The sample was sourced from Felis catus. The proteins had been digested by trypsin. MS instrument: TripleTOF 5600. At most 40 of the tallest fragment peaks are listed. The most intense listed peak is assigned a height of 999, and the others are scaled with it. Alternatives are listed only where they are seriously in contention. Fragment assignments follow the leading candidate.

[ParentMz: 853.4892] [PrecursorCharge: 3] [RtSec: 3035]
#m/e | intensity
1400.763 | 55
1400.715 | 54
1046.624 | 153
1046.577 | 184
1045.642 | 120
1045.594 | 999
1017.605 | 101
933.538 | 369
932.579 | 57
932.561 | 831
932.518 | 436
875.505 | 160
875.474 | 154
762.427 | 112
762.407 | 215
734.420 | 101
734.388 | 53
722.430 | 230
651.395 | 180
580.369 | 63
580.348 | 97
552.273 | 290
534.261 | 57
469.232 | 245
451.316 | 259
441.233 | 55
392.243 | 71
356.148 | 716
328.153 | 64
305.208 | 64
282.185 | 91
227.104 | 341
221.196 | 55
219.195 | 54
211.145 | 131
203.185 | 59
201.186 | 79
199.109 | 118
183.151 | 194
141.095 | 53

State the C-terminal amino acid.
Lysine, i.e. K.

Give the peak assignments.
451.32 [y1 +K(itraq8)], 580.37 [y2 +E], 651.40 [y3 +A], 722.43 [y4 +A], 932.58 [y6 +PL], 1045.64 [y7 +I], 392.24 [b1 +(itraq8)-S], 552.27 [b2 +C(cam)], 762.41 [b4 +PI], 875.51 [b5 +I], 932.52 [b6 +G], 1045.59 [b7 +I], 534.26 [b2-H2O], 1017.61 [a7], 211.15 [internal PI]

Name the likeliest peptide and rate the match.
(itraq8)-SC(cam)PIIGIPEELIPLAAEK(itraq8), probability 99%

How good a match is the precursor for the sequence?
Calculated m/z 853.4956 implies an error of -7.5 ppm.

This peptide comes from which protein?
Carboxylic ester hydrolase (CES1, A0ABI7W0T3), residues 361 to 378 (other genes whose proteins hold it: 1).